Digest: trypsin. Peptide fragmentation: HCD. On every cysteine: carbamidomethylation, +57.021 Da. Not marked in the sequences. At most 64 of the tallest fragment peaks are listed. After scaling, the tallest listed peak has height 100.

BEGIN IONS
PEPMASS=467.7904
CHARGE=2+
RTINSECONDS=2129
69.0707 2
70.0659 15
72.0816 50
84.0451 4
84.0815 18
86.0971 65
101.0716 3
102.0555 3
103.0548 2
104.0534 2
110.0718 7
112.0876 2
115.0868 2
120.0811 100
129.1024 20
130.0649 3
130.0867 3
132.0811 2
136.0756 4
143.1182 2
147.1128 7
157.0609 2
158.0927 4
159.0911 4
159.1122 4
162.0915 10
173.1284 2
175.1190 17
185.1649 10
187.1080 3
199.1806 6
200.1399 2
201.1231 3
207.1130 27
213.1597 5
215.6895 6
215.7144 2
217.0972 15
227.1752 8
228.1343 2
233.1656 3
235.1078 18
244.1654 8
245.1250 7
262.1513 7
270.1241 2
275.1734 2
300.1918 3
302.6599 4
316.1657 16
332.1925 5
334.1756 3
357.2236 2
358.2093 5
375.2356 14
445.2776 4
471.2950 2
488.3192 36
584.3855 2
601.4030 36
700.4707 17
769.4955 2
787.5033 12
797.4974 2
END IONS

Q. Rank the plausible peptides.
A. FSVILLSR, firm, 99%

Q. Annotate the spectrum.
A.
- Imm-V, 72.0816
- Imm-L/I, 86.0971
- Imm-R-NH3, 112.0876
- Imm-F, 120.0811
- y1-NH3, 158.0927
- internal-SV-CO, 159.1122
- internal-LS-CO, 173.1284
- y1, 175.1190
- internal-VI-CO, 185.1649
- internal-SV, 187.1080
- internal-IL-CO, 199.1806
- internal-LS, 201.1231
- a2, 207.1130
- internal-VI, 213.1597
- b2-H2O, 217.0972
- internal-IL, 227.1752
- b2, 235.1078
- y2-NH3, 245.1250
- y2, 262.1513
- internal-SVI, 300.1918
- b3-H2O, 316.1657
- b3, 334.1756
- y3-H2O, 357.2236
- y3-NH3, 358.2093
- y3, 375.2356
- y4-NH3, 471.2950
- y4, 488.3192
- y5, 601.4030
- y6, 700.4707
- y7-H2O, 769.4955
- y7, 787.5033

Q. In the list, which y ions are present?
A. y1, y2, y3, y4, y5, y6 and y7.

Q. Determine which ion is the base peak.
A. Peak at m/z 120.0811, assigned Imm-F: the immonium ion of phenylalanine.

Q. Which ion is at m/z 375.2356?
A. The m/z 375.2356 peak is y3, meaning the last 3 residues (LSR), charge 1+.

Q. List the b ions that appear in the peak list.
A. b2 and b3.